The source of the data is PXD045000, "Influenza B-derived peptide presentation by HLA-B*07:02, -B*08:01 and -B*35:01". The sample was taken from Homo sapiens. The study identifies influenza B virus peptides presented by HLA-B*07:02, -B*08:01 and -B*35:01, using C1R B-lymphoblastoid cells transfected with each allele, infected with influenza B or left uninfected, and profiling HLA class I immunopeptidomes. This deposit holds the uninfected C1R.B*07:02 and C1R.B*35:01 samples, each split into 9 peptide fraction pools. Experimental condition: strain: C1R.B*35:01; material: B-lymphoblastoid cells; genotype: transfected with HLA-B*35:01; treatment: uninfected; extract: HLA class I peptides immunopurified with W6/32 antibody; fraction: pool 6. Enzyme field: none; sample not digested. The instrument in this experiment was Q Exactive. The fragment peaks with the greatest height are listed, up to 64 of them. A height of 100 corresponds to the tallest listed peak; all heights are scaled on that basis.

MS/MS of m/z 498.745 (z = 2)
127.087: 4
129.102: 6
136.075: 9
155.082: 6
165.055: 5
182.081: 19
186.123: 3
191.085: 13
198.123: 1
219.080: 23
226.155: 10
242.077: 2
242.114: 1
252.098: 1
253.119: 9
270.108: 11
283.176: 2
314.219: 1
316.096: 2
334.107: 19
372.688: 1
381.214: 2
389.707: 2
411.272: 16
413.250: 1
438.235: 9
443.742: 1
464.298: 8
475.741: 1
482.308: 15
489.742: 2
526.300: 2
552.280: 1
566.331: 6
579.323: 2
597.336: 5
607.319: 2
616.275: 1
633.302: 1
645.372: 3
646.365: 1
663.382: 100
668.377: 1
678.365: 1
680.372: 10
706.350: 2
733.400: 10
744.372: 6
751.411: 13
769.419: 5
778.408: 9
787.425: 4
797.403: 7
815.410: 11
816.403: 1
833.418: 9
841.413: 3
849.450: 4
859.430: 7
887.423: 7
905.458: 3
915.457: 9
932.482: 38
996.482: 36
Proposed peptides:
1. M(ox)ADPKGKAY	confident, 99%
Elemental formula: C43H69N11O14S | Calculated monoisotopic mass: 995.4746 Da | From protein: Distal membrane-arm assembly complex protein 1 (DMAC1, Q96GE9) | Residues: 105-113 | Taxon: Homo sapiens | Precursor neutral mass: 995.475 Da | Residues the ladder does not order: none
Fragment matches: 182.081 y1, 253.119 y2, 381.214 y3, 438.235 y4, 566.331 y5, 663.382 y6, 778.408 y7, 389.707 y7++, 849.450 y8, 219.080 b2, 334.107 b3, 616.275 b6, 744.372 b7, 372.688 b7++, 815.410 b8, 155.082 b2-CH4SO, 270.108 b3-CH4SO, 316.096 b3-H2O, 552.280 b6-CH4SO, 680.372 b7-CH4SO, 751.411 b8-CH4SO, 797.403 b8-H2O, 191.085 a2, 489.742 prec-H2O++, 996.482 prec, 186.123 internal KG, 226.155 internal PK, 283.176 internal PKG, 314.219 internal KGK, 411.272 internal PKGK, 482.308 internal PKGKA, 136.075 immonium Y